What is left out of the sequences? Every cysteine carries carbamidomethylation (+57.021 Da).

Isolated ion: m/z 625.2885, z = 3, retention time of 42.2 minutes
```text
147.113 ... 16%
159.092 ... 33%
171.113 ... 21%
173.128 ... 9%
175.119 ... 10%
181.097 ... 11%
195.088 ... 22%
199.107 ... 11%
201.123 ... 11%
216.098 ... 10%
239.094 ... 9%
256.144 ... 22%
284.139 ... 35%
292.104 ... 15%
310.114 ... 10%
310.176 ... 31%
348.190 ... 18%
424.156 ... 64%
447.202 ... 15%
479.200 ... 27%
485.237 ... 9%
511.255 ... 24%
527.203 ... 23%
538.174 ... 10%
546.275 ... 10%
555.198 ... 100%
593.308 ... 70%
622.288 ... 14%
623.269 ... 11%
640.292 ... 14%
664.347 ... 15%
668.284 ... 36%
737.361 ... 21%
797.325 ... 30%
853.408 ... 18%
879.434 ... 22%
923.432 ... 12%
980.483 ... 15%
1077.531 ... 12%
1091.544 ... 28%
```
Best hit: HGDNMLEPTTNAPWYK
Confidence in the match: 0.99
Modified residues: none
Chemical formula: C83H120N22O26S
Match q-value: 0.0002
Taxon: Madurella mycetomatis
Termini: one end was not made by the enzyme
Order not shown by the fragments: H1-G2, T10-N11, P13-W14
Peak identities: [(147.11, "y1+"), (310.18, "y2+"), (593.31, "y4+"), (664.35, "y5+"), (879.43, "y7+"), (980.48, "y8+"), (1077.53, "y9+"), (195.09, "b2+"), (310.11, "b3+"), (424.16, "b4+"), (555.20, "b5+"), (668.28, "b6+"), (797.33, "b7+"), (292.10, "b3-H2O+"), (538.17, "b5-NH3+"), (527.20, "a5+"), (171.11, "int(PT-CO)"), (181.10, "int(PT-H2O)"), (199.11, "int(PT)"), (216.10, "int(TN)"), (256.14, "int(PW-CO)"), (284.14, "int(PW)"), (447.20, "int(PWY)"), (485.24, "int(PTTNA)"), (159.09, "Imm-W")]

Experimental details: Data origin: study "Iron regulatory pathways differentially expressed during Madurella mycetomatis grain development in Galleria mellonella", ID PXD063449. The analysed material came from Madurella mycetomatis. Sample conditions: strain: MM55; material: mycelia; treatment: iron limitation; time: 7 days; medium: iron-deplete yeast nitrogen base with glucose and glutamine, pH 6.5; extract: SDS lysate, FASP tryptic digest. The protein sample was treated with trypsin for digestion. For these measurements the instrument was Q Exactive and fragmentation was done by HCD.